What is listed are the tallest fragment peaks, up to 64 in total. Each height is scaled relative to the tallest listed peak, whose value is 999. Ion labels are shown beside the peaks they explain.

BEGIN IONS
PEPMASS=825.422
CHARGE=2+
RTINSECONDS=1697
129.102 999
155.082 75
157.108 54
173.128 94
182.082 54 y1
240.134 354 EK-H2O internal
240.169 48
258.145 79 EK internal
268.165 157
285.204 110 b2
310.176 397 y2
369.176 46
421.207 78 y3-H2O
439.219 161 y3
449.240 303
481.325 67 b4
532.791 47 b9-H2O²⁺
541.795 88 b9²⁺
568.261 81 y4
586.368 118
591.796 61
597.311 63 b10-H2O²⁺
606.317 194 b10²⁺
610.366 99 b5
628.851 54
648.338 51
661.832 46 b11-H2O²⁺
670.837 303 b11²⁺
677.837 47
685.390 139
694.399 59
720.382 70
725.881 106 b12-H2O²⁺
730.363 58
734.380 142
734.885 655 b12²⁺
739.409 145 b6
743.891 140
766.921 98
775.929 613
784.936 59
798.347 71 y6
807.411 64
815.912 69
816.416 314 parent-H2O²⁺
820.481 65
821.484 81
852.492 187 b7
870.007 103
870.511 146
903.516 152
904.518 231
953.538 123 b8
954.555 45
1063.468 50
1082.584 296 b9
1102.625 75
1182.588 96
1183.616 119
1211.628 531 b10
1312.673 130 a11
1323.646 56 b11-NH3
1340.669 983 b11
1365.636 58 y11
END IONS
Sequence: RKPVEELTEEEKY (near certain)
PTMs: none
Intensity explained: 55%
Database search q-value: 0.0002
Protein: Small ribosomal subunit protein uS7m (MRPS7, Q9Y2R9)
Location: 52-64
Species: Homo sapiens
Observed mass: 1648.829 Da
Order not fixed by the main ion series: R1-K2, P3-V4

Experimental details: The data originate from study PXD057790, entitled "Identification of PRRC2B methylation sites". Source organism: Homo sapiens. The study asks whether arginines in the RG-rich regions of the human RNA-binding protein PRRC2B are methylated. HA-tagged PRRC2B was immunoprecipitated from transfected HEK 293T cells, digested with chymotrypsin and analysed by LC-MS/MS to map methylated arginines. Sample details: strain: HEK 293T; extract: chymotrypsin digest. Cleaved with chymotrypsin. Fragmentation was carried out by HCD, with Q Exactive as the instrument.